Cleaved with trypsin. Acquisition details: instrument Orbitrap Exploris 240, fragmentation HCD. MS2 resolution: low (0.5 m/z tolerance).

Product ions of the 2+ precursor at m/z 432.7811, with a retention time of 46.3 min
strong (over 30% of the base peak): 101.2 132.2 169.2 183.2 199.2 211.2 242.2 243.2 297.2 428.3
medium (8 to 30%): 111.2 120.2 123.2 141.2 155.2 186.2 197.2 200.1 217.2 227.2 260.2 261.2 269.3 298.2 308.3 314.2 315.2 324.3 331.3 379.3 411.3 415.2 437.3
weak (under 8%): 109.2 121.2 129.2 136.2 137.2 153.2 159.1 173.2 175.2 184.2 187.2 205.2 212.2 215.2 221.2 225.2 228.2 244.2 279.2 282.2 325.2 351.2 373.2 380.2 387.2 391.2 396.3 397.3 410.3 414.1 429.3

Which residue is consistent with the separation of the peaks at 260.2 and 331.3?
The difference is 71.1, which corresponds to alanine (A), residue mass 71.0.

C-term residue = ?
The residue is leucine or isoleucine (L/I).

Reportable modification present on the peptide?
No modifications to list.

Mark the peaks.
132.2 = y1, 260.2 = y2, 331.3 = y3, 428.3 = y4, 227.2 = b2, 324.3 = b3, 437.3 = b4, 242.2 = y2-H2O, 411.3 = y4-NH3, 199.2 = a2, 429.3 = y4 13C

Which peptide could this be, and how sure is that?
LLPIPAQL (secure)